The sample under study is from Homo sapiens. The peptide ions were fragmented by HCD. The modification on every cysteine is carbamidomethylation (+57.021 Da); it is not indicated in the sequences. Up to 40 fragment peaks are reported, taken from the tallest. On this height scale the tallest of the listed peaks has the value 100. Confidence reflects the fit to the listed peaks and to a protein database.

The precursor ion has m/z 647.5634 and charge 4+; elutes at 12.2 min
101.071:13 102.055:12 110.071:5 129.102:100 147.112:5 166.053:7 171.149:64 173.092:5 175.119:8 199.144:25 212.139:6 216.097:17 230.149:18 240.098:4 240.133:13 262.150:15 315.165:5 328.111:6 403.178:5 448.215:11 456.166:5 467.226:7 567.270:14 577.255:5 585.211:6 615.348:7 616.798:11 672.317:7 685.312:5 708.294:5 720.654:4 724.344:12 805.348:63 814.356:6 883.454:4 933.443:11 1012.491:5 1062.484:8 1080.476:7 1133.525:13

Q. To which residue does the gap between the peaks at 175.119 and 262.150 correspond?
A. A residue mass of 87.032, that of serine (S), matches the observed gap of 87.031.

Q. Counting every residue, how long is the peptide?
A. Peptide length = 23 residues.

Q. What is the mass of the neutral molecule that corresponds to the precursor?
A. 2586.224 Da. Working: subtract the proton mass 1.00728 from the m/z, then multiply by 4.

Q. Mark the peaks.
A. y1 175.119 | y2 262.150 | y4 448.215 | y5 577.255 | y6 708.294 | y7 805.348 | y7^2 403.178 | y8 933.443 | y8^2 467.226 | y9 1062.484 | y10 1133.525 | y10^2 567.270 | y11^2 616.798 | y13^2 724.344 | y19^2 1080.476 | y19^3 720.654 | b2 199.144 | b8 883.454 | b9 1012.491 | y4-17^2 216.097 | y12-17^2 672.317 | a2 171.149 | internal-TK-18 212.139 | internal-TK 230.149 | internal-SQV 315.165 | internal-PDD 328.111 | internal-PDDQE 585.211 | immonium Q 101.071 | immonium E 102.055

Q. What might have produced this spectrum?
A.
- VVTKPDDQEQSQVAEKPMEGESR (confident)